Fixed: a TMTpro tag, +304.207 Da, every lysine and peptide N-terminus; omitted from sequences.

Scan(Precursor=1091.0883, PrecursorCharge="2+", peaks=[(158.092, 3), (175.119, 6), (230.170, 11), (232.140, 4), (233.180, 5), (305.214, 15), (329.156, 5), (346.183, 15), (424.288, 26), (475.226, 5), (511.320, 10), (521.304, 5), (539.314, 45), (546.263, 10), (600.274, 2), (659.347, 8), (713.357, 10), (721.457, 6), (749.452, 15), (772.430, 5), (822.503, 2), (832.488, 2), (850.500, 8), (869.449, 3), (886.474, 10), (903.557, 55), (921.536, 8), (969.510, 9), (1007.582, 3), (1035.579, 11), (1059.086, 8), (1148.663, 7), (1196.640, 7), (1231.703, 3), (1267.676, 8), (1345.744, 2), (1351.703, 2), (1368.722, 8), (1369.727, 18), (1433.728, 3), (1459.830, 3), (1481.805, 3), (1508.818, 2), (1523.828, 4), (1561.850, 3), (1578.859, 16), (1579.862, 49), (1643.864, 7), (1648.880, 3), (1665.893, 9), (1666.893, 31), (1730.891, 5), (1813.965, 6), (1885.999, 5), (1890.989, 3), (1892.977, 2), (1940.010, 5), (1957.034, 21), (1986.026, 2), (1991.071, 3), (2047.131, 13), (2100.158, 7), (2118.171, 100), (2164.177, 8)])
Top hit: FSPLTANLM(ox)NLLAENGR, 99%
Modified residues: oxidation on M9; Theoretical neutral mass: 2180.1584 Da; Precursor error: +1.7 ppm; Explained intensity: 45%; Cleavages seen: 14 of 16; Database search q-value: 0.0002; Protein's organism: Mus musculus; Precursor neutral mass: 2180.162 Da; Stretches of unproven order: F1-S2, P3-L4
Marked peaks:
  158.092 y1-NH3
  175.119 y1
  232.140 y2
  305.214 intact tag
  329.156 y3-NH3
  346.183 y3
  424.288 a1
  475.226 y4
  511.320 a2
  521.304 b2-H2O
  539.314 b2
  546.263 y5
  659.347 y6
  721.457 a4
  749.452 b4
  772.430 y7
  822.503 a5
  832.488 b5-H2O
  850.500 b5
  869.449 y8-NH3
  886.474 y8
  921.536 b6
  969.510 y9-CH4SO
  1007.582 a7
  1035.579 b7
  1059.086 precursor-CH4SO^2
  1148.663 b8
  1196.640 y11-CH4SO
  1231.703 b9-CH4SO
  1267.676 y12-CH4SO
  1345.744 b10-CH4SO
  1368.722 y13-CH4SO
  1481.805 y14-CH4SO
  1578.859 y15-CH4SO
  1665.893 y16-CH4SO

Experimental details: The sample originates from Mus musculus. Sample details: strain: C57BL/6J; genotype: wild type; mixed in run: ages 6, 15, 24 and 30 months. The digest was prepared with trypsin. Mass spectrometer used: Orbitrap Fusion Lumos.